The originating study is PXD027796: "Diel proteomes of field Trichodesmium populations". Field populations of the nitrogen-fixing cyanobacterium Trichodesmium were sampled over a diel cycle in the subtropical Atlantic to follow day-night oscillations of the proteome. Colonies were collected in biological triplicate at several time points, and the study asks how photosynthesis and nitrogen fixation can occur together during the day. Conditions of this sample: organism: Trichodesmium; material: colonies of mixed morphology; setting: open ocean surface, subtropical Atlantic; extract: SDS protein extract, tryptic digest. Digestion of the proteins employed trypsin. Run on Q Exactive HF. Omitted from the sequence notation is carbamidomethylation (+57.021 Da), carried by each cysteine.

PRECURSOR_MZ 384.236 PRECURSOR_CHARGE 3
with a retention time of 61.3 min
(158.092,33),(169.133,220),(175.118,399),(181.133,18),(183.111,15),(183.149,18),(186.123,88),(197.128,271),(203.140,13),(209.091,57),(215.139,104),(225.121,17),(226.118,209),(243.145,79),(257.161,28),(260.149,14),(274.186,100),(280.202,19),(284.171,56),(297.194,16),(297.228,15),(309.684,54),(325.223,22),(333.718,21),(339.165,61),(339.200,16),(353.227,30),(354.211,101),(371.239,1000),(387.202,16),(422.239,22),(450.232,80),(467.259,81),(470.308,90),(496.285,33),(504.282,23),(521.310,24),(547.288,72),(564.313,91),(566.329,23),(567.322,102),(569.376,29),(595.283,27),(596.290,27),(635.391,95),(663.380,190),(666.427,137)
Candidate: EINKPVVPVR, 0.50 or ELNKPVVPVR, 0.50
These differ only by I and L, which have the same mass.
Measured neutral mass: 1149.686 Da
Annotated peaks, taking the likeliest candidate: y1-NH3 at 158.092, int(PV-CO) at 169.133, y1 at 175.118, y3^2 at 186.123, int(PV) at 197.128, a2 at 215.139, b2-H2O at 225.121, int(NK) at 243.145, y2-NH3 at 257.161, y2 at 274.186, int(KPV) at 325.223, y6^2 at 333.718, b3-H2O at 339.165, y3-H2O at 353.227, y3-NH3 at 354.211, y3 at 371.239, b4-H2O at 467.259, y4 at 470.308, b5-H2O at 564.313, y5 at 569.376, b6-H2O at 663.380, y6 at 666.427